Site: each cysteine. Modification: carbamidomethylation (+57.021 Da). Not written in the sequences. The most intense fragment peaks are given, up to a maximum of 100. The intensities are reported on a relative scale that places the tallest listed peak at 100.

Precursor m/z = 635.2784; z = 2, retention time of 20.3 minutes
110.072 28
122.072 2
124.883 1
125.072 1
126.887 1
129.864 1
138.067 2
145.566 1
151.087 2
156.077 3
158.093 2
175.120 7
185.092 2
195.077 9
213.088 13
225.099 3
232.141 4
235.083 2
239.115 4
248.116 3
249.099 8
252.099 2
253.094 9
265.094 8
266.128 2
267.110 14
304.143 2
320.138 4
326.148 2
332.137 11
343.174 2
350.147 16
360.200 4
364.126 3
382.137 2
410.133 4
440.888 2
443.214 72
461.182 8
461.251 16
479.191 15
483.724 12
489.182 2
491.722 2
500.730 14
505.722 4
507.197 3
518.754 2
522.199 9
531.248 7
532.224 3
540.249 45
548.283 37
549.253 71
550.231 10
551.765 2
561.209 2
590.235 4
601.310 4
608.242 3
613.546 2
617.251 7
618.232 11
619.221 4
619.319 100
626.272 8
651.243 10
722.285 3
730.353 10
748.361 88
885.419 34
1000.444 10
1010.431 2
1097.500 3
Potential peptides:
#1 GDPDHEASTQGR, 99%
Modifications: none; Share of listed intensity explained: 84%; Bonds covered: 10 of 11; Source protein: Opioid growth factor receptor (OGFR, Q9NZT2); Taxon: Homo sapiens; Observed mass: 1268.542 Da
Fragment annotation: 619.319: y6, 748.361: y7, 443.214: y8 2+, 549.253: y10 2+, 540.249: y10-H2O 2+, 548.283: y5, 885.419: y8, 110.072: immonium H, 461.251: y4, 350.147: internal PDH, 479.191: internal PDHE, 500.730: y9 2+, 267.110: internal HE, 213.088: internal DP, 730.353: y7-H2O, 1000.444: y9, 550.231: internal PDHEA, 651.243: b6, 522.199: b5, 253.094: internal DH, 626.272: prec-H2O 2+, 249.099: internal HE-H2O, 175.120: y1, 531.248: y5-NH3, 360.200: y3, 232.141: y2, 601.310: y6-H2O, 239.115: internal HE-CO, 1097.500: y10, 364.126: internal DHE-H2O, 225.099: internal DH-CO, 722.285: b7, 491.722: y9-H2O 2+, 185.092: internal DP-CO, 158.093: y1-NH3, 343.174: y3-NH3, 382.137: internal DHE, 252.099: b3-H2O

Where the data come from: The origin of the sample is Homo sapiens. Ions fragmented via HCD.